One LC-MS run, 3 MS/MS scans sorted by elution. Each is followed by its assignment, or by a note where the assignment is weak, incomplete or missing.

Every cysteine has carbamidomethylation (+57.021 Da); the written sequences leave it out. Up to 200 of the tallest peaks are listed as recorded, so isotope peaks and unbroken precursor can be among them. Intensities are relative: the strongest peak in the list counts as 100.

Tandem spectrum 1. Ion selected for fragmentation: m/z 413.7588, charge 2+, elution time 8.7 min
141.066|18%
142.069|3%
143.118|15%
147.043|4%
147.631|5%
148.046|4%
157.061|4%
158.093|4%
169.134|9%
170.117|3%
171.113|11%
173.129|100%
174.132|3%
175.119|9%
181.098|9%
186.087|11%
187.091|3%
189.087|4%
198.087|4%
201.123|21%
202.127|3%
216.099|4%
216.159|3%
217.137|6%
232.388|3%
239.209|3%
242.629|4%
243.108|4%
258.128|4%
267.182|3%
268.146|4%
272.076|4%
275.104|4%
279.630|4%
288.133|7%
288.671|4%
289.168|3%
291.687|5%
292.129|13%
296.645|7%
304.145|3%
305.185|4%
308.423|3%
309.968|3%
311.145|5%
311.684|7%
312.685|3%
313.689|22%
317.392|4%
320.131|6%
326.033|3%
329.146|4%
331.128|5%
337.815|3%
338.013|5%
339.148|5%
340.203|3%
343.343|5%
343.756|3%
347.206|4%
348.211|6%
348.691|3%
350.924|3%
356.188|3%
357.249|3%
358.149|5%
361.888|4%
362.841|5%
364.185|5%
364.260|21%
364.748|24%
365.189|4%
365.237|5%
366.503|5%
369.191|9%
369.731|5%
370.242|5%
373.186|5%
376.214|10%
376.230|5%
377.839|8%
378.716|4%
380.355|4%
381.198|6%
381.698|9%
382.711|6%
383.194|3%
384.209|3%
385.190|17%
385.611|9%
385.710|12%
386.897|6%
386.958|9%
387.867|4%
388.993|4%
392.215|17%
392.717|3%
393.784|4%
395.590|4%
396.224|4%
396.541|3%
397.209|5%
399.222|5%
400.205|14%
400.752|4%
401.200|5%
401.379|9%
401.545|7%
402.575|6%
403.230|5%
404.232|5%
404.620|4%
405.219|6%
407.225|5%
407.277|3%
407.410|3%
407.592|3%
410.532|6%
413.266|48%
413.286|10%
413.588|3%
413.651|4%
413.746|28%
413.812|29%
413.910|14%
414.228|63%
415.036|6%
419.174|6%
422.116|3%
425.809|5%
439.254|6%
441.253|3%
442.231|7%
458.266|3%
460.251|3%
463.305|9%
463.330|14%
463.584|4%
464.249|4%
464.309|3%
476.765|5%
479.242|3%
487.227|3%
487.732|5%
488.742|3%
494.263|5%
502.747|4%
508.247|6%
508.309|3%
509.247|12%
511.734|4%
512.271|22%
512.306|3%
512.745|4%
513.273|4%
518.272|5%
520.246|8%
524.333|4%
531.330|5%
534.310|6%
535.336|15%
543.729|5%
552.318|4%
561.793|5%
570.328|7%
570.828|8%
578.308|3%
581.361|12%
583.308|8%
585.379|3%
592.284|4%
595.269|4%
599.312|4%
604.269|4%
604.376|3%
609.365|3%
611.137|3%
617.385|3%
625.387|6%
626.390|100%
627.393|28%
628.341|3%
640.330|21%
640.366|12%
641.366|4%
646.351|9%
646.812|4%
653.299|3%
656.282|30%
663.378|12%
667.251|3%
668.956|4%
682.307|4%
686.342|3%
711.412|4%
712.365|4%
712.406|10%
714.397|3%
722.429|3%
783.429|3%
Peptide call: unknown

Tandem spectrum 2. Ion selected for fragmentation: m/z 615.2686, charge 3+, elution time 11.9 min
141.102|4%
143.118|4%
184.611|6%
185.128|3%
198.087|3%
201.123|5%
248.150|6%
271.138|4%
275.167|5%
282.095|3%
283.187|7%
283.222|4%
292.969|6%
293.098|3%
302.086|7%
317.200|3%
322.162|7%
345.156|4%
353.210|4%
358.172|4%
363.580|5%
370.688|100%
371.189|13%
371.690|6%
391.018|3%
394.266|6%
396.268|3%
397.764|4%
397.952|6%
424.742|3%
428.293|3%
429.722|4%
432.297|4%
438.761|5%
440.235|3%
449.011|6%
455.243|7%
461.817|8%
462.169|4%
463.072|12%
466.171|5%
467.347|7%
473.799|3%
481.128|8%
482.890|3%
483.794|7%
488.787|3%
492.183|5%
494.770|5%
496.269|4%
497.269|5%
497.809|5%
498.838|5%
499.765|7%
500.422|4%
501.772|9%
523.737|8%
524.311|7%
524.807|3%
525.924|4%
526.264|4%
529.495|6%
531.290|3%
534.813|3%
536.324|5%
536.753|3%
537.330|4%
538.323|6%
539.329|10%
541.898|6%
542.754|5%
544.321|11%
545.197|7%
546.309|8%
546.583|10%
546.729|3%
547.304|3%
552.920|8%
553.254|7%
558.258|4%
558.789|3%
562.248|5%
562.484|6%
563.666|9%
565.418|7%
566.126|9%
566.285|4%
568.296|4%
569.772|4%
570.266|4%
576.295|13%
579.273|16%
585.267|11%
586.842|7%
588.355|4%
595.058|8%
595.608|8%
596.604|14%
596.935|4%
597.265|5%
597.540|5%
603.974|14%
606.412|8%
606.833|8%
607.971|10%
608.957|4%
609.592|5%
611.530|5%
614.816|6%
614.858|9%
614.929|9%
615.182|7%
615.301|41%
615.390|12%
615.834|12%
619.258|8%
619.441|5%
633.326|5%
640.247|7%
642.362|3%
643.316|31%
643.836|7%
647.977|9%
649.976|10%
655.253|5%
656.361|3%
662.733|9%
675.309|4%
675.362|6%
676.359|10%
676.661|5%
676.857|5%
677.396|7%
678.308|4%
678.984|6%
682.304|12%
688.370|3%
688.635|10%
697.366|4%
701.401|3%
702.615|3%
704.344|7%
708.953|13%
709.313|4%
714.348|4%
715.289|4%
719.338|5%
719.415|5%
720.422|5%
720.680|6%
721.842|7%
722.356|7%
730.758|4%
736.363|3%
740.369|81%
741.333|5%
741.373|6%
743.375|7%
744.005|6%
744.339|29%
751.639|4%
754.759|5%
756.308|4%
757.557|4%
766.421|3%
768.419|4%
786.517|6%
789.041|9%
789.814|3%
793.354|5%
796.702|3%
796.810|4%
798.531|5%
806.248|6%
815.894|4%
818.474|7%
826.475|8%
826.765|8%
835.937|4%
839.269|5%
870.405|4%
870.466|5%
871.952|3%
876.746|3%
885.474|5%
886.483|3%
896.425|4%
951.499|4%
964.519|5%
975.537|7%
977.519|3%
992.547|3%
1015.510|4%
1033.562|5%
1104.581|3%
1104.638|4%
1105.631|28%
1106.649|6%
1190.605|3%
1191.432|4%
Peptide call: MFK[+8.0142]SPDM[+15.9949]TCCFYPK[+8.0142]
ID confidence: 30%
Competing matches: EDGERSRCVYCQER - 20%; M[+15.9949]FK[+8.0142]SPDMTCCFYPK[+8.0142] - 5%
Ions assigned (best match): y5 722.356, b6 714.348, b11++ 715.289, b12++ 796.810, p-NH3+++ 609.592

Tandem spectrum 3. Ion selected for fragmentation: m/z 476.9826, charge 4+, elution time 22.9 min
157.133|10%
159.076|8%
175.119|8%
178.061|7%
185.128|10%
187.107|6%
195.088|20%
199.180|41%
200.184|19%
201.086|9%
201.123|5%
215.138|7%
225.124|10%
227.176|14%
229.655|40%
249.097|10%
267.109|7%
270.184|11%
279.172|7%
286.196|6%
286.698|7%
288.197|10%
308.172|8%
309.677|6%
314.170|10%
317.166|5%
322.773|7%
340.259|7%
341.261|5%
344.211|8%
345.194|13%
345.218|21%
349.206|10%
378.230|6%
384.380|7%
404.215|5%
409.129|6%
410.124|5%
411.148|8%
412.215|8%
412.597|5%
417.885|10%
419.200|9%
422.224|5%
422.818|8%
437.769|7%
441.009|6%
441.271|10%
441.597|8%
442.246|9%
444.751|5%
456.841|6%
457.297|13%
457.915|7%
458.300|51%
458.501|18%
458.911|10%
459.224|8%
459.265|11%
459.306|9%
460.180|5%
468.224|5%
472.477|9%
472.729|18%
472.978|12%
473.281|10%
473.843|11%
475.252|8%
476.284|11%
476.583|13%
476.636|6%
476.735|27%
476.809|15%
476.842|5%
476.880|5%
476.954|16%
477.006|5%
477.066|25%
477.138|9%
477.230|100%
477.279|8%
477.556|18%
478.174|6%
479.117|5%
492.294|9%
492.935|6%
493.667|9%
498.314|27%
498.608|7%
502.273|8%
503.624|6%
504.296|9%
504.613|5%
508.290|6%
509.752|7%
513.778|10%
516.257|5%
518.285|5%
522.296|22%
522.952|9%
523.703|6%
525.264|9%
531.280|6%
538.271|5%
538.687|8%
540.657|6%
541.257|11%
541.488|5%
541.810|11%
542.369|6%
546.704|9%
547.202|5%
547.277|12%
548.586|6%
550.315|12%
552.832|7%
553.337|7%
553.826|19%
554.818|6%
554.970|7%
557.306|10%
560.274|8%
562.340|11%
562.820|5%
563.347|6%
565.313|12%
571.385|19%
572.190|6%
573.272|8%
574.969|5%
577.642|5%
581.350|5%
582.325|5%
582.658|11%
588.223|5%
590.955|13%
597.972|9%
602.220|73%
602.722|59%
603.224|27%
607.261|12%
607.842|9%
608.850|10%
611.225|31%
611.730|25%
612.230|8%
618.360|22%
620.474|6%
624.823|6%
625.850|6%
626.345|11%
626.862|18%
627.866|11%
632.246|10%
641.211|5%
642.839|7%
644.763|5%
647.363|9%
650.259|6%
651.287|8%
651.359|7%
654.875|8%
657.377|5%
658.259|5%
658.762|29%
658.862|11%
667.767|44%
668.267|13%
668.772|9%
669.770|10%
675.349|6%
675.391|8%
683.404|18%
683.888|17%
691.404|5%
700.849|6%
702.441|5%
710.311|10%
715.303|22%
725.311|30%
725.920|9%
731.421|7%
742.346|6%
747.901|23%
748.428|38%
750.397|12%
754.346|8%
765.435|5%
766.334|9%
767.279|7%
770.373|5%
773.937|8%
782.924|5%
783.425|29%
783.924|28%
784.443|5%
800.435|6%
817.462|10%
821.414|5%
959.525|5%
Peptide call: EHCYSFHMELLLGHK[+4.0251]
ID confidence: 65%
Ions assigned: y2 288.197, y3 345.218, y4 458.300, y4++ 229.655, y5 571.385, y5++ 286.196, b2 267.109, b8++ 546.704, b9++ 611.225, b10++ 667.767, y2-H2O 270.184, y4-NH3 441.271, b2-H2O 249.097, b3-H2O 409.129, b4-H2O 572.190, b9-H2O++ 602.220, b10-H2O++ 658.762, b11-H2O++ 715.303, p-H2O++++ 472.477, p-NH3++++ 472.729, LGH internal 308.172, LLL internal 340.259, p-NH3++++ 13C 472.978, b8++ 13C 547.202, b9-H2O++ 13C 602.722, b9-H2O++ 13C2 603.224, b9++ 13C 611.730, b9++ 13C2 612.230, b10++ 13C 668.267, b10++ 13C2 668.772

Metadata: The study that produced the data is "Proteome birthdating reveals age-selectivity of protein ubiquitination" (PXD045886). In terms of species, the sample is from Homo sapiens. Recorded for this sample: treatment: vehicle (DMSO). The protease here was trypsin. Note that the data were acquired on Orbitrap Fusion Lumos with HCD fragmentation.